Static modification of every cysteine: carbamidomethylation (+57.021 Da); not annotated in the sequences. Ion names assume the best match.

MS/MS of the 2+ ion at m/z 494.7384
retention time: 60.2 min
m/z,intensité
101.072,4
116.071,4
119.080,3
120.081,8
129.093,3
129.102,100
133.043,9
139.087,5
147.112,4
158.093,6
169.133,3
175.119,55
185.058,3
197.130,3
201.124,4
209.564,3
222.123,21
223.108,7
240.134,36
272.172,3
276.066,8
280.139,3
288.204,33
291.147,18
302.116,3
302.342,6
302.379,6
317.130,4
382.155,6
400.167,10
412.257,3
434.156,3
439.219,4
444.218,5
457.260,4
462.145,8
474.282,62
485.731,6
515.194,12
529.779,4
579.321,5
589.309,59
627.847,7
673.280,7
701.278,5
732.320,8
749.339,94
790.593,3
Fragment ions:
175.119	y1 +R
288.204	y2 +L
474.282	y3 +W
589.309	y4 +D
749.339	y5 +C
439.219	y6^2 +K
240.134	b2 +[Gln->pyro-Glu]-QK
400.167	b3 +C
515.194	b4 +D
701.278	b5 +W
158.093	y1-NH3
457.260	y3-NH3
732.320	y5-NH3
222.123	b2-H2O
223.108	b2-NH3
382.155	b3-H2O
673.280	a5
485.731	p-H2O^2
276.066	internal CD
302.116	internal DW
462.145	internal CDW
101.072	imm(Q)
133.043	imm(C(cam))
Assignment: [Gln->pyro-Glu]-QKCDWLR
Reliability: firm
Modifications: cyclisation to pyroglutamate on the N-terminus | Elemental formula: C43H65N13O12S | Monoisotopic mass: 987.4596 Da | Error: +2.6 ppm | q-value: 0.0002 | From protein: 2-oxoglutarate dehydrogenase, mitochondrial (KGD1, P20967) | Protein positions: 223-229 | Species: Saccharomyces cerevisiae | Precursor neutral mass: 987.462 Da | Residues the ladder does not order: none

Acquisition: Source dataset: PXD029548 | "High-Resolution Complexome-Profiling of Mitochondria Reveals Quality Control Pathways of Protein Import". Derived from Saccharomyces cerevisiae. Sample conditions: material: isolated mitochondria; extract: digitonin-solubilised protein complexes, blue native gel slice; fraction: gel slice 113. Peptides were produced with trypsin as the protease. Data were collected on Orbitrap Exploris 480.